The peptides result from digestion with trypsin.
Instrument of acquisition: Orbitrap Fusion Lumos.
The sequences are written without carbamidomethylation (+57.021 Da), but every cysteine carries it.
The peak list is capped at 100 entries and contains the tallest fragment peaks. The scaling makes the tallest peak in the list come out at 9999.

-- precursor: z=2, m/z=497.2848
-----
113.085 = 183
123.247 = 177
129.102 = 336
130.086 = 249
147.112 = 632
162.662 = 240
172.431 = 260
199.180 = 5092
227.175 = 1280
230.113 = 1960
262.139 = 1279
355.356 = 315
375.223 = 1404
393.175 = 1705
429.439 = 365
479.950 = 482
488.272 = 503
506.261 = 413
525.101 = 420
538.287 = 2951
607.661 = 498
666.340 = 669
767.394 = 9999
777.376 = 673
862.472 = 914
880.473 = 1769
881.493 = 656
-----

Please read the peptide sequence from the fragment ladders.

Precursor (2+) at m/z 497.2848: neutral mass 992.555 Da.

Stepping through the y ions from the C-terminus, beginning from water plus a proton (19.018):
y1 147.112: +128.094 = K
y2 262.139: +115.027 = D
y3 375.223: +113.084 = L/I
y4 538.287: +163.064 = Y
y5 666.340: +128.053 = Q
y6 767.394: +101.054 = T
y7 880.473: +113.079 = L/I
Final y -> MH+: 113.09 = L/I

With a calculated mass of 992.554 Da, LLTQYLDK is the matched peptide. Caveat: nothing in these steps tells L from I.

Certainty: almost certain
Fragment matches: 129.10 is y1-H2O, 130.09 is y1-NH3, 147.11 is y1, 199.18 is a2, 227.18 is b2, 230.11 is internal TQ, 262.14 is y2, 375.22 is y3, 393.18 is internal TQY, 488.27 is parent-H2O 2+, 506.26 is internal LTQY, 538.29 is y4, 666.34 is y5, 767.39 is y6, 862.47 is y7-H2O, 880.47 is y7